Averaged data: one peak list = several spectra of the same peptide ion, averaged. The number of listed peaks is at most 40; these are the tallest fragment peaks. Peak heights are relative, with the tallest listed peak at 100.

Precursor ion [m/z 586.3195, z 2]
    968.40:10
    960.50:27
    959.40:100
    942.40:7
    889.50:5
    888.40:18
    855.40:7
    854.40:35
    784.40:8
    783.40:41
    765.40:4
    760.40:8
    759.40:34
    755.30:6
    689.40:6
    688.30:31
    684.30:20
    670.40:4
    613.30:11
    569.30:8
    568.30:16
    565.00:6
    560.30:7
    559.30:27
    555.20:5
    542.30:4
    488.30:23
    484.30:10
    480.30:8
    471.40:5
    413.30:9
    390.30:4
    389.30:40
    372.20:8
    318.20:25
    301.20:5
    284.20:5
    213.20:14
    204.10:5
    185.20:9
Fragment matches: 204.10 [y2 +GK], 318.20 [y3 +N], 389.30 [y4 +A], 488.30 [y5 +V], 559.30 [y6 +A], 688.30 [y7 +E], 759.40 [y8 +A], 888.40 [y9 +E], 959.40 [y10 +A], 480.30 [y10(2+)], 213.20 [b2 +LV], 284.20 [b3 +A], 413.30 [b4 +E], 484.30 [b5 +A], 613.30 [b6 +E], 684.30 [b7 +A], 783.40 [b8 +V], 854.40 [b9 +A], 968.40 [b10 +N], 301.20 [y3-NH3], 372.20 [y4-NH3], 542.30 [y6-NH3], 670.40 [y7-H2O], 942.40 [y10-NH3], 765.40 [b8-H2O], 185.20 [a2], 390.30 [y4 13C], 560.30 [y6 13C], 689.40 [y7 13C], 760.40 [y8 13C], 784.40 [b8 13C], 855.40 [b9 13C], 889.50 [y9 13C], 960.50 [y10 13C]
Hits: {"LVAEAEAVANGK": "confident, 99%"}
Mods: none
Elemental formula: C50H86N14O18
Calculated monoisotopic mass: 1170.6245 Da
Intensity explained: 93%
Protein match: Large ribosomal subunit protein eL8 (rpl8, O13672)
Order not shown by the fragments: L1-V2, G11-K12

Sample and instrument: The sample was prepared from Schizosaccharomyces pombe. Fragmentation by CID. Fragment masses are of low resolution, good to about 0.5 m/z.